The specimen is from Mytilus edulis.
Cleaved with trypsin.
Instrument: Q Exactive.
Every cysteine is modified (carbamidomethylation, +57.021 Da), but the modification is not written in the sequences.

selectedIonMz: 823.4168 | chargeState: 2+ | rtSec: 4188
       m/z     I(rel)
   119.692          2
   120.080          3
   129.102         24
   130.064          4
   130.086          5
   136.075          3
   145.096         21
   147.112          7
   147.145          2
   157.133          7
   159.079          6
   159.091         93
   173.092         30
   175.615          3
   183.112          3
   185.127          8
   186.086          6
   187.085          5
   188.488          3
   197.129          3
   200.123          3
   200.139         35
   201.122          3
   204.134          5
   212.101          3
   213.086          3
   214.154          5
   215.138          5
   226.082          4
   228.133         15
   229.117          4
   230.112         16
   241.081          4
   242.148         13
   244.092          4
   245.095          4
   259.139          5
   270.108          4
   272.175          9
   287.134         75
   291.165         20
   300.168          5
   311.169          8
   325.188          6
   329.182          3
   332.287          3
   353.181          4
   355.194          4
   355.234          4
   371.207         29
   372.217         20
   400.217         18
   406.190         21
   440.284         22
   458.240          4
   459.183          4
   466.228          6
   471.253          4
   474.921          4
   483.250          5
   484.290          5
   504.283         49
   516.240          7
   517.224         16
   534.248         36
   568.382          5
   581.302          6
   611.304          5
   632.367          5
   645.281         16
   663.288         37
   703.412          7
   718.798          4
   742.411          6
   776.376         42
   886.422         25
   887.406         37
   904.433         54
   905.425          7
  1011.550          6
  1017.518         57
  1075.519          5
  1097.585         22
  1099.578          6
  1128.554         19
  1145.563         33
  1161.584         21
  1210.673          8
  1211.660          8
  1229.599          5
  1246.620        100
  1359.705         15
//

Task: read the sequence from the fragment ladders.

Neutral precursor mass: 1644.819 Da, from m/z 823.4168 at charge 2+.

The y series goes from the C-terminus, and its starting value is water plus a proton (19.018):
y1 147.112: +128.094 = K
y2 204.134: +57.022 = G
y3 291.165: +87.031 = S
y4 406.190: +115.025 = D
y5 534.248: +128.058 = Q
y6 663.288: +129.040 = E
y7 776.376: +113.088 = L/I
y8 904.433: +128.057 = Q
y9 1017.518: +113.085 = L/I
y11 1246.620: +229.102 = a mass that would fit Q + T
y12 1359.705: +113.085 = L/I
What remains between the final y ion and the whole peptide (MH+)? 286.12 = an unassigned stretch

b series | from N-terminus | start H+ (1.007):
b2 173.092: +172.085 = a mass that would fit A + T
b3 287.134: +114.042 = N
b4 400.217: +113.083 = L/I
b ion 742.411: +342.194 = a mass that would fit R + W

These steps get as far as [172.085 Da]NL[229.102 Da]LQLEQDSGK, leaving the gaps open. Read L as L or I.

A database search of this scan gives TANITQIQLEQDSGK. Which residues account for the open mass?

Gap 172.085 -> TA (172.085)
Gap 229.102 -> TQ (229.106)
Peptide mass: 1644.832 Da (calculated).

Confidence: 90%
Assignments: y1-H2O = 129.102, y1-NH3 = 130.086, a2 = 145.096, y1 = 147.112, b2 = 173.092, internal AN = 186.086, internal IT-H2O = 197.129, internal NI-CO = 200.139, y2 = 204.134, internal TQ-H2O = 212.101, internal QI-CO = 214.154, internal IT = 215.138, internal NI = 228.133, internal TQ = 230.112, internal QI = 242.148, internal QD = 244.092, a3 = 259.139, b3-NH3 = 270.108, b3 = 287.134, y3 = 291.165, internal NIT-H2O = 311.169, internal NIT = 329.182, internal IQL = 355.234, b4 = 400.217, y4 = 406.190, internal TQIQ = 471.253, b5-H2O = 483.250, y5-H2O = 516.240, y5-NH3 = 517.224, y5 = 534.248, y6-H2O = 645.281, y6 = 663.288, b7 = 742.411, y7 = 776.376, y8-H2O = 886.422, y8-NH3 = 887.406, y8 = 904.433, y9 = 1017.518, y10-NH3 = 1128.554, y11-NH3 = 1229.599, y11 = 1246.620, y12 = 1359.705